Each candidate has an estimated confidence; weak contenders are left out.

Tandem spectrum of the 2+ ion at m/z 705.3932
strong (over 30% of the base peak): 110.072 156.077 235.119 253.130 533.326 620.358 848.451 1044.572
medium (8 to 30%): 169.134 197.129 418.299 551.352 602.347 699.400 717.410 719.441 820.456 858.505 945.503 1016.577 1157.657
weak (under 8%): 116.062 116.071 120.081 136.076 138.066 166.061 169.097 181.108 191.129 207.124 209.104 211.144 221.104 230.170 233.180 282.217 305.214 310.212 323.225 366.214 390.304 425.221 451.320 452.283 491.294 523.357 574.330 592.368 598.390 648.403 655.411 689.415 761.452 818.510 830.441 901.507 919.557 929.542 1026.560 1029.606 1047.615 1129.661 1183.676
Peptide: [TMTpro]-IDSPMPVIPH
Probability: 99%
Next best: none found
Modifications: a TMTpro tag on the N-terminus | Error: +0.7 ppm | Protein: LIM domain-binding protein 3-like isoform X1 (LOC103060090, A0A9F5MYT2) | Protein positions: 96-105
Matched peaks:
110.072: immonium H
138.066: y1-H2O
156.077: y1
169.134: internal-PV-CO
197.129: internal-PV
211.144: internal-IP
235.119: y2-H2O
253.130: y2
305.214: intact tag
310.212: internal-PVI
366.214: y3
390.304: a1
418.299: b1
425.221: internal-PMPV
533.326: b2
592.368: a3
602.347: b3-H2O
620.358: b3
689.415: a4
699.400: b4-H2O
717.410: b4
820.456: a5
830.441: b5-H2O
848.451: b5
945.503: b6
1016.577: a7
1026.560: b7-H2O
1044.572: b7
1129.661: a8
1157.657: b8

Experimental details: The sample material stems from Python bivittatus. Recorded for this sample: material: heart ventricle tissue; mixed: pooled feeding timepoints (TMT multiplex). The protease used was trypsin. The measurements were made on Q Exactive HF-X. Fragment peaks have been charge-reduced to 1+ wherever their charge could be determined.